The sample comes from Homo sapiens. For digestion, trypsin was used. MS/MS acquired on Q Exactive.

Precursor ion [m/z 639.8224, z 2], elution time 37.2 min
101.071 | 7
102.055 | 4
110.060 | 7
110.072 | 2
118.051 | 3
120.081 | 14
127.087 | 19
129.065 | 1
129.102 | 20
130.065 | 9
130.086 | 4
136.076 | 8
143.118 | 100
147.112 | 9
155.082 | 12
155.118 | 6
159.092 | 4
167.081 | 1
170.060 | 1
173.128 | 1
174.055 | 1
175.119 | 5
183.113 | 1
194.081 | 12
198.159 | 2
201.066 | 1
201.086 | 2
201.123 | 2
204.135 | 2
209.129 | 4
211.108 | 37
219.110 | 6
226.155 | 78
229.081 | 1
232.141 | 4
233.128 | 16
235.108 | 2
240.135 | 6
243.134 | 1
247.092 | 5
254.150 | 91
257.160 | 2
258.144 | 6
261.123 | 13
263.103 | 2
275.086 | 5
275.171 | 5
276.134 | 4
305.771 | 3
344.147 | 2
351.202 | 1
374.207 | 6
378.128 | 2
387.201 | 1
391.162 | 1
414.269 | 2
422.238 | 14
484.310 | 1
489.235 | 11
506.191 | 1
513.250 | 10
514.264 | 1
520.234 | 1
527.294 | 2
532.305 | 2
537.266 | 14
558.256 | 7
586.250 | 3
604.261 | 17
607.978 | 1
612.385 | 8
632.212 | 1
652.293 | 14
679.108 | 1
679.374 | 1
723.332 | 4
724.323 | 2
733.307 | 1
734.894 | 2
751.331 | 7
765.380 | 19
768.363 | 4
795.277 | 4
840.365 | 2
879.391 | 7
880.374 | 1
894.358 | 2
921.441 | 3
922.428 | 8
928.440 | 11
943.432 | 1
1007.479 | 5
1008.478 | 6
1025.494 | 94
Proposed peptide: (+26)-VQPYLDDFQK (85%)
Matched intensity: 59% | Cleavages seen: 8 of 9 | Taxon: Homo sapiens | Observed mass: 1277.630 Da | Residues the ladder does not order: V1-Q2
Fragment assignments: 101.071 [Imm-Q], 120.081 [Imm-F], 129.102 [y1-H2O], 130.086 [y1-NH3], 136.076 [Imm-Y], 147.112 [y1], 226.155 [a2], 233.128 [int PY-CO], 235.108 [int DF-CO], 254.150 [b2], 257.160 [y2-H2O], 258.144 [y2-NH3], 261.123 [int PY], 263.103 [int DF], 275.171 [y2], 276.134 [int FQ], 344.147 [int LDD], 351.202 [b3], 374.207 [int PYL], 378.128 [int DDF], 391.162 [int DFQ], 422.238 [y3], 489.235 [int PYLD], 506.191 [int DDFQ], 513.250 [y8++], 514.264 [b4], 537.266 [y4], 604.261 [int PYLDD], 652.293 [y5], 751.331 [int PYLDDF], 765.380 [y6], 928.440 [y7], 1007.479 [y8-H2O], 1025.494 [y8]